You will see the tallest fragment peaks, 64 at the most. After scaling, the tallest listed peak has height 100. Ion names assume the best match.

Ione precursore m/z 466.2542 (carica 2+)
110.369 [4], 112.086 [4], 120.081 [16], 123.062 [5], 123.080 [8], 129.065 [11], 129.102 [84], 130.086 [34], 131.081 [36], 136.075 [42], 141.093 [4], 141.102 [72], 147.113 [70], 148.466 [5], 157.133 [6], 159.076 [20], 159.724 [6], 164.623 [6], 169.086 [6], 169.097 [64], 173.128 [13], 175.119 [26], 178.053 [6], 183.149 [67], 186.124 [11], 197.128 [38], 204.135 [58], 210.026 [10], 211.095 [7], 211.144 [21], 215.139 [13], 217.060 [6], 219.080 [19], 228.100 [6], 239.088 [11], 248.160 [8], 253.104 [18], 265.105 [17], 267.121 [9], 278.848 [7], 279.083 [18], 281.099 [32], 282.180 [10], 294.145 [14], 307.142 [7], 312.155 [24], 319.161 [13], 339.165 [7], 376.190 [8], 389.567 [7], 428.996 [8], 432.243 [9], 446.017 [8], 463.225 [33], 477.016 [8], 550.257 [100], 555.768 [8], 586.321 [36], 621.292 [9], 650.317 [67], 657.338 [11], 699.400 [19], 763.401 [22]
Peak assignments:
129.102 → y(1)-H2O
130.086 → y(1)-NH3
141.102 → a(2)
147.113 → y(1)
169.097 → b(2)
186.124 → y(2)-H2O
204.135 → y(2)
282.180 → b(3)
319.161 → y(3)
432.243 → y(4)
586.321 → y(6)-CH4SO
650.317 → y(6)
699.400 → y(7)-CH4SO
763.401 → y(7)
Suggested sequence: APIAM(ox)IDGK
Match probability: 90%
PTMs: oxidation on M5
Formula: C40H70N10O13S
Monoisotopic mass: 930.4845 Da
Mass error: +10.1 ppm
Share of listed intensity explained: 42%
Bonds covered: 6 of 8

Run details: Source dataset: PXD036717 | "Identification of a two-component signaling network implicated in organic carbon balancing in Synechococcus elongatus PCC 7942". The sample was sourced from Synechococcus elongatus PCC 7942 = FACHB-805. The sample: strain: PCC 7942; material: cells; genotype: sucrose export strain (CscB-SPS); extract: streptavidin-enriched biotinylated proteins; comparison: ManS-APEX2 bait versus parent strain without fusion. Cleaved with trypsin. MS used: Q Exactive. Fragment m/z values are singly charged equivalents where a charge could be assigned, and as recorded otherwise.